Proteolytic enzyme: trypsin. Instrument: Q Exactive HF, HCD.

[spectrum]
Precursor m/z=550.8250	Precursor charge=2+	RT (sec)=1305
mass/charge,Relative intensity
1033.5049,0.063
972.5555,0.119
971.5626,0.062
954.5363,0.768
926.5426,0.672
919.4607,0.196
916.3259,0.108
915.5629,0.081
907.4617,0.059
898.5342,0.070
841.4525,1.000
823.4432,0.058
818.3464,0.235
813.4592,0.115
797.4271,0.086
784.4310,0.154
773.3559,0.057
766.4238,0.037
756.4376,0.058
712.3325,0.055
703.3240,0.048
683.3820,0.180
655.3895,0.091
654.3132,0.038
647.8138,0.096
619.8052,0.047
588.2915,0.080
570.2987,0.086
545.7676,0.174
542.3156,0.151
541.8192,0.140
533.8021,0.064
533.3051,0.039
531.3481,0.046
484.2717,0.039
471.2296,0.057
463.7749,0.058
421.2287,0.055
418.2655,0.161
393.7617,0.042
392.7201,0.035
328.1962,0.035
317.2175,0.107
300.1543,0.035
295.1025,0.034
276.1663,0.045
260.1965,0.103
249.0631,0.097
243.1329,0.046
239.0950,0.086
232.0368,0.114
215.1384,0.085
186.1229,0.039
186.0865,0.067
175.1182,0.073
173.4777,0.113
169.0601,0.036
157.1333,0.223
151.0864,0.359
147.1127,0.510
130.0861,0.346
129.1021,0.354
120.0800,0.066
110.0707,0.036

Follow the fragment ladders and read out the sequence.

Precursor m/z = 550.8250, charge = 2+, neutral mass = 1099.635 Da.

Series: y; read from: C-terminus; start: water plus a proton (19.018):
y1 147.1127: +128.0949 = K
y2 260.1965: +113.0838 = L/I
y3 317.2175: +57.0210 = G
y4 418.2655: +101.0480 = T
y5 531.3481: +113.0826 = L/I
y? 915.5629: +384.2148 = a stretch that the mass alone does not identify
Remainder from the last y ion to MH+: 185.08 = a gap that fits A + N, or G + Q (order open)

b series from the N-terminal end, starting value H+ (1.007):
b2 186.0865: +185.0792 = a gap that fits A + N, or G + Q (order open)
b4 471.2296: +285.1431 = a gap that fits E + R, or V + W (order open)
b5 570.2987: +99.0691 = V
b6 683.3820: +113.0833 = L/I
b7 784.4310: +101.0490 = T
b8 841.4525: +57.0215 = G
b9 954.5363: +113.0838 = L/I
From: last b ion; to: whole peptide (MH+ - H2O); difference: 128.10 = K

These singly charged ions give only part of the sequence: (185.0792 Da)(285.1431 Da)VLTGLK. Each L may be isoleucine.

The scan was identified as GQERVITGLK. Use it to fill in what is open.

185.0792: GQ, 185.080 by calculation
285.1431: ER, 285.144 by calculation
The peptide's calculated mass is 1099.635 Da.

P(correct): 99%
Explained peaks: 129.1021 -> y1-H2O, 130.0861 -> y1-NH3, 147.1127 -> y1, 169.0601 -> b2-NH3, 186.0865 -> b2, 215.1384 -> internal IT, 260.1965 -> y2, 317.2175 -> y3, 392.7201 -> b7++, 393.7617 -> y7++, 418.2655 -> y4, 421.2287 -> b8++, 471.2296 -> b4, 531.3481 -> y5, 541.8192 -> p-H2O++, 542.3156 -> p-NH3++, 570.2987 -> b5, 655.3895 -> a6, 683.3820 -> b6, 756.4376 -> a7, 766.4238 -> b7-H2O, 784.4310 -> b7, 813.4592 -> a8, 823.4432 -> b8-H2O, 841.4525 -> b8, 898.5342 -> y8-NH3, 915.5629 -> y8, 926.5426 -> a9, 954.5363 -> b9